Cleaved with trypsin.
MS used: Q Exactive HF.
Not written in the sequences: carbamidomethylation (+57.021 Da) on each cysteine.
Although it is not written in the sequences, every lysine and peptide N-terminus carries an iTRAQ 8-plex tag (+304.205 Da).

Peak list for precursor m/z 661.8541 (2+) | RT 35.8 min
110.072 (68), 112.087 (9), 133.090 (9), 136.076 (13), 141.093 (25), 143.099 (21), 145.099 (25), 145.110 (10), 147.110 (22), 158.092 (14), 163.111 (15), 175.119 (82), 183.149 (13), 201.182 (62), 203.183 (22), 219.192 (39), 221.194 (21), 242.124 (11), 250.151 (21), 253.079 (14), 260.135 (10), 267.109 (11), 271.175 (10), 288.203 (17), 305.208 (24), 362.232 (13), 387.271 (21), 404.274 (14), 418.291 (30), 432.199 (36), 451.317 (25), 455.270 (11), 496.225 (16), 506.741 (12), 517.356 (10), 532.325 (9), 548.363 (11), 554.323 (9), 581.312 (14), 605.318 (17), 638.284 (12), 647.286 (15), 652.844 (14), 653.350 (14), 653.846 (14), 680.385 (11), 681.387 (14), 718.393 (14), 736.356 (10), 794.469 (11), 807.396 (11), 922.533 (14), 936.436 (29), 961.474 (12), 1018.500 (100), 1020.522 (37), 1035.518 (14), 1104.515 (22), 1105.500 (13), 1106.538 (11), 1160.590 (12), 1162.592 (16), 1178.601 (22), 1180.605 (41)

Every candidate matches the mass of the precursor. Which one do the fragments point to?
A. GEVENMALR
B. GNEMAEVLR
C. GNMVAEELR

B
Matching b and y ions: 5 for A, 11 for B and 5 for C.

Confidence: 99%
Annotation: y1 at 175.12, b6 at 936.44, y4-17^2 at 250.15, y3 at 387.27, b3 at 605.32, y2 at 288.20, p-17^2 M+1 at 653.85, y6 at 718.39, b7 at 1035.52, p-17^2 at 653.35, y1-17 at 158.09, p-18^2 at 652.84, b1 at 362.23, y8 at 961.47, b5 at 807.40, y2-17 at 271.18, b4 at 736.36, imm R-17 at 112.09